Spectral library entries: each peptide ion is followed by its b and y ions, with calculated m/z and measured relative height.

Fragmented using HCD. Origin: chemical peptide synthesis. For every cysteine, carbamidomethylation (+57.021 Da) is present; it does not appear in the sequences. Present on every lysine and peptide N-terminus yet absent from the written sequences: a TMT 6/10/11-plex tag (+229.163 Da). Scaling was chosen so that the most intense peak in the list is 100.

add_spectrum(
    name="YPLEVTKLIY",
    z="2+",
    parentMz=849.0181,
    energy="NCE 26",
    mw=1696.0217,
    moz=[393.234,490.286,603.370,645.397,652.905,701.939,732.413,758.481,765.507,831.481,866.555,932.529,965.623,1207.750,1304.803],
    RelativeIntensity=[58,1,2,13,6,35,8,100,4,5,8,2,9,2,69],
    assignment=["b1","b2","b3","b7(2+)","y9(2+)","b8(2+)","b4","b9(2+)","y4","b5","y5","b6","y6","y8","y9"]
)

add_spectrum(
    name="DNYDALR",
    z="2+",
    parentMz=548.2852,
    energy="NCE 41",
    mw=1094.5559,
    moz=[175.119,288.203,345.197,359.240,459.240,474.267,622.303,637.330,737.330,751.373,808.367,921.452],
    RelativeIntensity=[71,4,22,69,23,5,16,4,100,29,29,6],
    assignment=["y1","y2","b1","y3","b2","y4","b3","y5","b4","y6","b5","b6"]
)

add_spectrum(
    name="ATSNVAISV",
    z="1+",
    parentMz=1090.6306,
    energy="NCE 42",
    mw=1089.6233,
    moz=[205.118,301.207,402.255,488.308,489.287,603.330,702.398,773.435],
    RelativeIntensity=[2,46,31,1,37,100,29,14],
    assignment=["y2","b1","b2","y5","b3","b4","b5","b6"]
)

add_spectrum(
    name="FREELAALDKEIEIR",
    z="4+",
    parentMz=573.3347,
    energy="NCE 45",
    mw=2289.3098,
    moz=[175.119,267.173,288.203,330.190,331.695,377.239,396.216,417.246,439.264,452.758,488.277,508.819,523.795,530.330,533.340,544.656,566.332,580.337,587.670,622.874,625.364,637.851,658.393,659.372,662.382,668.379,693.911,750.453,791.425,816.480,879.496,881.001,904.509,957.547,975.546,1046.583,1131.657,1159.667,1274.694],
    RelativeIntensity=[82,16,100,1,10,12,41,9,6,14,26,20,29,22,2,16,12,9,26,6,2,45,12,17,3,3,8,4,9,5,2,4,5,5,13,10,5,6,10],
    assignment=["y1","b2(2+)","y2","y5(2+)","b3(2+)","b1","b4(2+)","y3","y9(3+)","b5(2+)","b6(2+)","y6(2+)","b7(2+)","y4","b2","b10(3+)","y7(2+)","b8(2+)","b11(3+)","y8(2+)","b12(3+)","b9(2+)","y9(2+)","y5","b3","b13(3+)","y10(2+)","y11(2+)","b4","b10(2+)","y13(2+)","b11(2+)","b5","y14(2+)","b6","b7","y7","b8","b9"]
)

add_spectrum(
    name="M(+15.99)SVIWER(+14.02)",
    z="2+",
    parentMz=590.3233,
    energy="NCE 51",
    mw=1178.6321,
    moz=[189.135,318.177,377.206,464.238,504.257,563.306,617.341,676.390,716.409,803.441],
    RelativeIntensity=[100,7,4,7,5,5,4,1,18,8],
    assignment=["y1","y2","b1","b2","y3","b3","y4","b4","y5","y6"]
)

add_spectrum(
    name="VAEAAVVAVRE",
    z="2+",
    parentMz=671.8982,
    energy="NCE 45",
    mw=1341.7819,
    moz=[148.060,304.162,329.239,400.276,403.230,474.267,529.318,598.372,600.355,671.393,672.404,743.441,770.461,814.478,869.529,940.567,943.521,1014.558],
    RelativeIntensity=[9,9,47,57,7,8,30,3,77,100,42,8,53,20,13,5,5,10],
    assignment=["y1","y2","b1","b2","y3","y4","b3","b10(2+)","b4","b5","y6","y7","b6","y8","b7","b8","y9","y10"]
)

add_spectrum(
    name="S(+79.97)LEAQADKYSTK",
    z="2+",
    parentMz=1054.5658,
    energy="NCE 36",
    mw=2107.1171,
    moz=[376.276,397.169,477.323,564.355,600.355,635.874,639.295,710.332,727.419,735.422,799.943,838.391,856.485,1084.677,1199.704,1270.741,1398.799,1469.836],
    RelativeIntensity=[100,17,31,42,3,5,11,4,31,14,4,3,5,55,14,14,4,8],
    assignment=["y1","b1","y2","y3","y6(2+)","y7(2+)","b3","b4","y4","y9(2+)","y10(2+)","b5","y11(2+)","y5","y6","y7","y8","y9"]
)